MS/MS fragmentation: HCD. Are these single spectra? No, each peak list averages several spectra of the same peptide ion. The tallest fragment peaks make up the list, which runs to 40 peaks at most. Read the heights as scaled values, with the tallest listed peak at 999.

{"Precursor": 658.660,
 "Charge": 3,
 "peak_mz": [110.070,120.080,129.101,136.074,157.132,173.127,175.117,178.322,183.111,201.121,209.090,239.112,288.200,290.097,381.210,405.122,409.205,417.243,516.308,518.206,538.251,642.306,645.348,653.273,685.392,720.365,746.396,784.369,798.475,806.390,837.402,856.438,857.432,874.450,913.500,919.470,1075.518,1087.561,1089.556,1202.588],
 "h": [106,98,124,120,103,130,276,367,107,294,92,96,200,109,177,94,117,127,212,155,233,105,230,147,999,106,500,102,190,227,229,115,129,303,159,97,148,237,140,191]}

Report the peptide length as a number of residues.
Length: 17 residues.

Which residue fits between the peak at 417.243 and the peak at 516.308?
The gap equals 99.065 and corresponds to valine (V), which has a residue mass of 99.068.

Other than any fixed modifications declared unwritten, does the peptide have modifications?
No, none to report.

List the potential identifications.
EPSLEDLTSQQTEVELR [99%]

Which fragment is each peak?
y6 (746.40), y7 (874.45), y1 (175.12), b5-H2O (538.25), y5 (645.35), y4 (516.31), y2 (288.20), b6-H2O (653.27), y9 (1089.56), y7-NH3 (857.43), y3 (417.24), b4-H2O (409.21), y7-H2O (856.44), b7 (784.37), b2-H2O (209.09)

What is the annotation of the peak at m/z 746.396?
The signal at m/z 746.396 is annotated y6: the last 6 residues (TEVELR), charge 1+.

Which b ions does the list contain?
b7.